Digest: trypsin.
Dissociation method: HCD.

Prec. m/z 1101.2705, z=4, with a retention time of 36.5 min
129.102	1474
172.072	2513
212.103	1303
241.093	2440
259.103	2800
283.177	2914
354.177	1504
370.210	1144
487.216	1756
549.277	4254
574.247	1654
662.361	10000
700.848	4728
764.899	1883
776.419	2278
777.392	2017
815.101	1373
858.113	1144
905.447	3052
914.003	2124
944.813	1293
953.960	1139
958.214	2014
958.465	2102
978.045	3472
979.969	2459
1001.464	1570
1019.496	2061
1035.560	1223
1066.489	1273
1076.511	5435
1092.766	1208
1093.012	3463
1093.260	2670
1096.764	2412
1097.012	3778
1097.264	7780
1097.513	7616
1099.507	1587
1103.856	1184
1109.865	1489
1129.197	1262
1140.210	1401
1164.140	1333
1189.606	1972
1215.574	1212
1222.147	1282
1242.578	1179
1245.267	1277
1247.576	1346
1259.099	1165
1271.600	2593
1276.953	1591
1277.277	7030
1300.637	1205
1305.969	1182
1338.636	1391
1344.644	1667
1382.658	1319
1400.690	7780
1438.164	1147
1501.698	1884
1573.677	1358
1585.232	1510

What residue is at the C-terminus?
It is arginine (R).

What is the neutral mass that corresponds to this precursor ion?
Mass (neutral) 4401.053 Da, computed as (m/z − 1.00728) × 4.

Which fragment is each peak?
662.361 is y5, 1097.264 is precursor-NH3++++ 13C, 1400.690 is y13, 1097.513 is precursor-NH3++++ 13C2, 1076.511 is y10, 700.848 is y13++, 549.277 is y4, 1097.012 is precursor-NH3++++, 978.045 is y18++, 905.447 is y8, 283.177 is int(PGK), 259.103 is b3, 172.072 is b2, 241.093 is b3-H2O, 1096.764 is precursor-H2O++++, 776.419 is y21+++, 914.003 is y17++, 1019.496 is y9, 777.392 is y6, 1189.606 is y11, 1501.698 is b27++, 764.899 is y14++, 487.216 is b5, 574.247 is b6, 1276.953 is y34+++, 1099.507 is b11, 1001.464 is b27+++, 354.177 is b4-H2O, 1140.210 is y30+++, 1573.677 is b15, 1247.576 is b35+++, 1164.140 is y21++, 1382.658 is y13-H2O, 212.103 is int(PN), 1035.560 is y19++, 1305.969 is y35+++, 370.210 is int(SPGK)

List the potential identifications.
NGSLDSPGKQDTEEDEEEDEKDKGKLKPNLGNGADLPNYR (prob. 99%)

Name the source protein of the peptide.
Nuclear migration protein nudC (NUDC, Q9Y266), residues 134 to 173.

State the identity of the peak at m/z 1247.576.
The peak at m/z 1247.576 belongs to b35+++, i.e. the first 35 residues (NGSLDSPGKQDTEEDEEEDEKDKGKLKPNLGNGAD), charge 3+.

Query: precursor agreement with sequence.
Referenced to the computed m/z of 1101.2693, the error is +1.1 ppm.